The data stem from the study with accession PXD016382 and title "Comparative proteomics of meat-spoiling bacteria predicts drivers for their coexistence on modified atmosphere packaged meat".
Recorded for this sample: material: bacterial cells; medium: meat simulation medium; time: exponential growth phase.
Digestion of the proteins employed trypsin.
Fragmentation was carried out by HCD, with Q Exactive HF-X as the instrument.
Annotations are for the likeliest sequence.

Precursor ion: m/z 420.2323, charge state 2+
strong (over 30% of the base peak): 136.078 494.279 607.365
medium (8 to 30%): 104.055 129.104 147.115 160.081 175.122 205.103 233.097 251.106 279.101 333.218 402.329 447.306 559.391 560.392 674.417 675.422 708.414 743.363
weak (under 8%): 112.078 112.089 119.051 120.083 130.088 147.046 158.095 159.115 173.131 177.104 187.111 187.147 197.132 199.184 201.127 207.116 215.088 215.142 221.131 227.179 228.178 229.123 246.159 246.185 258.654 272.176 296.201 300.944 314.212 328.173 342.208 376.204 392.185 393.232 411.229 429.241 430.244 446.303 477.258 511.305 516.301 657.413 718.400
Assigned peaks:
| m/z | ion |
|---|---|
| 175.122 | y1 |
| 246.159 | y2 |
| 393.232 | y3 |
| 494.279 | y4 |
| 607.365 | y5 |
| 708.414 | y6 |
| 233.097 | b2 |
| 158.095 | y1-NH3 |
| 376.204 | y3-NH3 |
| 215.088 | b2-H2O |
| 328.173 | b3-H2O |
| 205.103 | a2 |
| 411.229 | precursor-H2O²⁺ |
| 104.055 | immonium M |
| 112.089 | immonium R-NH3 |
| 120.083 | immonium F |
Best candidate: MTITFAR, probability 99%
Modified residues: none | Theoretical neutral mass: 838.4371 Da | Error: +15.4 ppm | Explained intensity: 31% | Bond coverage: 6 of 6 | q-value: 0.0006 | Precursor neutral mass: 838.450 Da
Probable co-eluting peptide: YDLISVK, 2+, precursor 419.25. Ions: y1 147.115, y2 246.185, b2 279.101, y3 333.218, b3 392.185, y4 446.303, y5 559.391, y6 674.417